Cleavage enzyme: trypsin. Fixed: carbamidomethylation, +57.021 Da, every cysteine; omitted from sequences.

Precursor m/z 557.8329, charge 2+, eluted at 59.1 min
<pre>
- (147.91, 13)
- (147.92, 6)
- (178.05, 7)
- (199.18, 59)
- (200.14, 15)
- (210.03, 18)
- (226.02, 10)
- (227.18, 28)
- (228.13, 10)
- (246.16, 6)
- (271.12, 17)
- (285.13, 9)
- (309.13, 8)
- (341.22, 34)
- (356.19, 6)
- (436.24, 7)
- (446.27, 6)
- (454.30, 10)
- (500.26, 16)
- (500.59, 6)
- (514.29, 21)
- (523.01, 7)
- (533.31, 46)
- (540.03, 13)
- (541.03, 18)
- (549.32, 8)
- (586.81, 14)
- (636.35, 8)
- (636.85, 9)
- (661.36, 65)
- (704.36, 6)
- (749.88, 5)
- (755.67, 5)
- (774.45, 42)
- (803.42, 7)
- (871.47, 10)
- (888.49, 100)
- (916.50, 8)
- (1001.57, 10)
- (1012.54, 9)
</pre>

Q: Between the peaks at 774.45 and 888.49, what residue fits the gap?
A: The residue matching the gap of 114.04 is asparagine (N), residue mass 114.04.

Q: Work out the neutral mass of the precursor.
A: The calculation (m/z − 1.00728) × 2 returns 1113.651 Da.

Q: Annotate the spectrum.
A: 246.16: y2 +AR | 446.27: y4 +SL | 533.31: y5 +S | 661.36: y6 +Q | 774.45: y7 +L | 888.49: y8 +N | 1001.57: y9 +L | 227.18: b2 +LL | 341.22: b3 +N | 454.30: b4 +L | 871.47: y8-NH3 | 436.24: y8-NH3^2 | 199.18: a2 | 549.32: precursor-NH3^2 | 200.14: internal LN-CO | 228.13: internal LN | 356.19: internal NLQ

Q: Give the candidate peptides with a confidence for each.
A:
1) LLNLQSSLAR (confidence 99%)

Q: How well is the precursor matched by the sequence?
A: The expected m/z is 557.8326, making the error +0.6 ppm.

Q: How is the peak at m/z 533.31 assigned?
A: The identity of the m/z 533.31 peak is y5: the last 5 residues (SSLAR), charge 1+.

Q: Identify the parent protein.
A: Nuclease SbcCD subunit C (cbdbA524, A0A916KM09), residues 392 to 401.

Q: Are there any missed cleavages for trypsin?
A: No missed sites.